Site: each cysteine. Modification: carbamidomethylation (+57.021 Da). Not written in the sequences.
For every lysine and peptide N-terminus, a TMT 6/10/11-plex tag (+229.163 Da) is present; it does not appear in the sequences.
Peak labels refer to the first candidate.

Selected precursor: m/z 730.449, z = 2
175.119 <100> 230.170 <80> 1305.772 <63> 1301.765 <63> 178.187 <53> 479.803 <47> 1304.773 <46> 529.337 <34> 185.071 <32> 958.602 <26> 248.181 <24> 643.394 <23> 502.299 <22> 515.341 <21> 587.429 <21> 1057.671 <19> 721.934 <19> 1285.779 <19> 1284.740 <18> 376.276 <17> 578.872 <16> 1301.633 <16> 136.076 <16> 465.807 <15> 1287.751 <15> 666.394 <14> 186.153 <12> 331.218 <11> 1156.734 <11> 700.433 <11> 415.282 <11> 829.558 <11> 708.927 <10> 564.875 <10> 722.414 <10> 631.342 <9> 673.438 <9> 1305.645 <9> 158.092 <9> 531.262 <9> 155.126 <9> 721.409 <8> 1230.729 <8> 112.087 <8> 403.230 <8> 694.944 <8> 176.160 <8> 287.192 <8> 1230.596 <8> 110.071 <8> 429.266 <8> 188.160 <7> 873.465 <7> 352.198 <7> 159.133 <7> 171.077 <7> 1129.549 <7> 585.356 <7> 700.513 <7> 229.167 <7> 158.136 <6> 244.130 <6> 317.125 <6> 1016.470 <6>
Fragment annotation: imm(R-NH3) 112.087, y1-NH3 158.092, y1 175.119, intact tag 230.170, y3 403.230, b4++ 479.803, y4 502.299, b5++ 529.337, b6++ 578.872, b1 587.429, y5 631.342, b7++ 643.394, b2 700.513, parent-NH3++ 721.934, b3 829.558, y7 873.465, b4 958.602, b5 1057.671, b6 1156.734, b7 1285.779
Suggested sequence: KIEEVVER (99%)
PTMs: only the fixed ones
Chemical formula: C59[13C]8H116N14[15N]2O19
Theoretical neutral mass: 1458.8812 Da
Matched intensity: 43%
Bonds covered: 7 of 7
Observed mass: 1458.883 Da

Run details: The sample was sourced from Homo sapiens. Proteolysis was carried out with trypsin. The instrument was Q Exactive, and the fragmentation method was HCD.